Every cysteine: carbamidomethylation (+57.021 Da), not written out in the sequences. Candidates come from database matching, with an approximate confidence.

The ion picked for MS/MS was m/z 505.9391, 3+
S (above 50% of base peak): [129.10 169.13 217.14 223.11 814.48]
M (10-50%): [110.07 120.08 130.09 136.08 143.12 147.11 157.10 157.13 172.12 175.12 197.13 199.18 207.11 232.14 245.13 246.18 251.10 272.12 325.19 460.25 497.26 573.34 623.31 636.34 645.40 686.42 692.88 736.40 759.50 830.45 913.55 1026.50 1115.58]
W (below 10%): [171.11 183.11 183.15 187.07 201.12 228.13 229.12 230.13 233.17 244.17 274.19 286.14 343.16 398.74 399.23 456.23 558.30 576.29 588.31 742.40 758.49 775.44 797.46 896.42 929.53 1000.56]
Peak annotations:
mz,ion
147.11,y1 +K
246.18,y2 +V
830.45,y7
929.53,y8 +V
1000.56,y9 +A
1115.58,y10 +D
558.30,y10++
636.34,y12++ +GV
692.88,y13++ +L
245.13,b2 +ML
129.10,y1-H2O
130.09,y1-NH3
742.40,y6-NH3
497.26,b10-NH3++
217.14,a2
272.12,GVD internal
286.14,VDA internal
343.16,GVDA internal
First choice: MLGVDAVARPMEVK, 0.99
Formula: C65H114N18O19S2
Precursor mass error: +0.4 ppm
Matched intensity: 33%
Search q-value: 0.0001
Species: Myxococcus xanthus
Measured neutral mass: 1514.795 Da

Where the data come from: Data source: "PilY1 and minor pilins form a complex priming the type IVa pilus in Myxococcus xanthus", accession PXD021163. Sampled organism(s): Myxococcus xanthus DK 1622. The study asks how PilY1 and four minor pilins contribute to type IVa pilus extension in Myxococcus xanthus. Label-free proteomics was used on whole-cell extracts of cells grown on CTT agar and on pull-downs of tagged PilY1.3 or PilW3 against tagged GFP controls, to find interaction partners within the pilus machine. Experimental condition: strain: DK1622 derivative. Protease used: trypsin. MS used: Q Exactive.